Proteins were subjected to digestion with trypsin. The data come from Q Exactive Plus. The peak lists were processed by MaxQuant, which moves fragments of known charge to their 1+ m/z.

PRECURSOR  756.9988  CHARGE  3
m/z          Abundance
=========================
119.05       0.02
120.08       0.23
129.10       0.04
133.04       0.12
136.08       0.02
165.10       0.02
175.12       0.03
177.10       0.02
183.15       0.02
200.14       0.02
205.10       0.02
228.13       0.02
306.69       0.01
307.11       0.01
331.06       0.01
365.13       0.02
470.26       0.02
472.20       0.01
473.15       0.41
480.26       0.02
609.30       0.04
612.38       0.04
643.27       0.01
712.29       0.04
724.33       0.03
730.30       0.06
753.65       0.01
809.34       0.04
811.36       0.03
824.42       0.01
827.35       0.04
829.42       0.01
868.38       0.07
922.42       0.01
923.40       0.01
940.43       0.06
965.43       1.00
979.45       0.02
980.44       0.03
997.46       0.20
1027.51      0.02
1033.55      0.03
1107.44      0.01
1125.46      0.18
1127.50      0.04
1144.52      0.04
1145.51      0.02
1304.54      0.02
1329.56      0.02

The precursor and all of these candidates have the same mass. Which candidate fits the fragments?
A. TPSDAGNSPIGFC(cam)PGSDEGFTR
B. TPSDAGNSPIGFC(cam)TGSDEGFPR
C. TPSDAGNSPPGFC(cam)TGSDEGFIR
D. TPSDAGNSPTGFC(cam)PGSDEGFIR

A = TPSDAGNSPIGFC(cam)PGSDEGFTR.

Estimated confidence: very high
Fragment annotation:
ion	m/z
Imm-F	120.08
Imm-C(cam)	133.04
y1	175.12
int(GF-CO)	177.10
int(GF)	205.10
int(GFC(cam))	365.13
b5	472.20
y4	480.26
y5	609.30
b7	643.27
b8-H2O	712.29
y6	724.33
b8	730.30
b9-H2O	809.34
y7	811.36
b9	827.35
y8	868.38
b10-H2O	922.42
b10-NH3	923.40
b10	940.43
y9	965.43
b11-H2O	979.45
b11-NH3	980.44
b11	997.46
y10-H2O	1107.44
y10	1125.46
b12-NH3	1127.50
b12	1144.52
y12	1329.56